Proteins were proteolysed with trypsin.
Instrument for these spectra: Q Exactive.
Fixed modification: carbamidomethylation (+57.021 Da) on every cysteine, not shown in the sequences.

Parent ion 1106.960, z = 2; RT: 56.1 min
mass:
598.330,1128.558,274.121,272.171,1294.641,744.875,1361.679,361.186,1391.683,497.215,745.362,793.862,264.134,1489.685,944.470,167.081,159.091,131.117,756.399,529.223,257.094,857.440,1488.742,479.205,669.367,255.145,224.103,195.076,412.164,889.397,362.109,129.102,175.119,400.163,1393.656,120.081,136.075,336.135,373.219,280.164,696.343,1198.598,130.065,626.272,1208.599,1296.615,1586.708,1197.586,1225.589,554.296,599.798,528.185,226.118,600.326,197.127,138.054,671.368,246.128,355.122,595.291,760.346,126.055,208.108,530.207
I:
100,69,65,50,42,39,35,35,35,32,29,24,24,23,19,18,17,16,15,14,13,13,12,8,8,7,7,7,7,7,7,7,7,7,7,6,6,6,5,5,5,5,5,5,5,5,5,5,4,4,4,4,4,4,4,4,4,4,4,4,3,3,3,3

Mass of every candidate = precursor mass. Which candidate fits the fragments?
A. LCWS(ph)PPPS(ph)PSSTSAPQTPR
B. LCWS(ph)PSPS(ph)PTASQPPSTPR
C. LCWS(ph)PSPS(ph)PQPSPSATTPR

A. b and y ions matched in the spectrum: 12 for A, 7 for B and 7 for C.

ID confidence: 99%
Marked peaks: immonium W 159.091, y1 175.119, internal-PQ 226.118, a2 246.128, y2-NH3 255.145, y2 272.171, b2 274.121, internal-S(ph)PP 362.109, y3 373.219, b4-H3PO4 529.223, y5 598.330, b5-H3PO4 626.272, y6 669.367, y14-H3PO4²⁺ 696.343, y15-H3PO4²⁺ 744.875, y7 756.399, y15²⁺ 793.862, y8 857.440, y9 944.470, y11 1128.558, y12-H3PO4 1197.586, y12-H3PO4 isotope 1198.598, y13-H3PO4 1294.641, y14-H3PO4 1391.683, y15-H3PO4 1488.742, y15 1586.708